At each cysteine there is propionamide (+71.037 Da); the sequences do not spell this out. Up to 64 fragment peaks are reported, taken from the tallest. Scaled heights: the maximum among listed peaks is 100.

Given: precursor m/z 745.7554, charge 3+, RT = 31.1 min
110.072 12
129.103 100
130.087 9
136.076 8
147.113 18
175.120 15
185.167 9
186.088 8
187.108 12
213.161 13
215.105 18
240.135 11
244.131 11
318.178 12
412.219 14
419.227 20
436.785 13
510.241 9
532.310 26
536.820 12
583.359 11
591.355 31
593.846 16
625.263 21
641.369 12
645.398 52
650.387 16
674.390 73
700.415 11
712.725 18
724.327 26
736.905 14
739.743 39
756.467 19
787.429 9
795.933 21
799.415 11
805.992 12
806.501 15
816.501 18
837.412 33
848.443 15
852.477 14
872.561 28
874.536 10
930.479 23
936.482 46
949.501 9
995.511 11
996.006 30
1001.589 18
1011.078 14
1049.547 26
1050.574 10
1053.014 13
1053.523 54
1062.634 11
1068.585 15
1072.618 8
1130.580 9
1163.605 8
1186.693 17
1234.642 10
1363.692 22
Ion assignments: [(110.072, "imm(H)"), (129.103, "y1-18"), (130.087, "y1-17"), (147.113, "y1"), (185.167, "internal VI-28"), (186.088, "internal NA"), (187.108, "a2"), (213.161, "internal VI"), (215.105, "b2"), (244.131, "y2-17"), (318.178, "y3"), (419.227, "y4"), (436.785, "y8^2"), (532.310, "y5"), (536.820, "y10^2"), (593.846, "y11^2"), (625.263, "b6"), (645.398, "y6"), (650.387, "y12^2"), (674.390, "y19^3"), (712.725, "y20^3"), (724.327, "b7"), (739.743, "p-18^3"), (756.467, "y14^2"), (787.429, "b15-17^2"), (795.933, "b15^2"), (805.992, "y15^2"), (806.501, "y15^2 M+1"), (837.412, "b8"), (852.477, "b16^2"), (872.561, "y8"), (874.536, "y16^2"), (936.482, "b9"), (1001.589, "y9"), (1011.078, "y19^2"), (1049.547, "b10"), (1068.585, "y20^2"), (1163.605, "b11"), (1186.693, "y11"), (1234.642, "b12"), (1363.692, "b13")]
Proposed sequence: VDTGDHVIVINAEKVILTGNK
Estimated confidence: confident, 99%
Could also be: none
Calculated mass: 2234.2270 Da | Error: +7.7 ppm | Intensity explained: 71% | Bonds covered: 16 of 20 | Protein: Large ribosomal subunit protein uL13 (rplM, A0A1M6GB11) | Location: 49-69 | Measured neutral mass: 2234.244 Da

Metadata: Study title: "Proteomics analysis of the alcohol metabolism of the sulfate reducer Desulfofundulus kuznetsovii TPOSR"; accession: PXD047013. Source organism: Desulfofundulus sp. TPOSR. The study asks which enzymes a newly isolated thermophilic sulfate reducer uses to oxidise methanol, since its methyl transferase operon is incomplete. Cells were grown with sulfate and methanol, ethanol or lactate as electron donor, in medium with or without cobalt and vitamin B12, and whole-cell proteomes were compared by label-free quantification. Sample conditions: strain: TPOSR (DSM 110707); genome: GCF_011393055.1; material: cells; treatment: lactate (20 mM) as electron donor; time: mid-exponential phase. Proteolysis was carried out with trypsin. These are HCD spectra acquired on Orbitrap Exploris 480.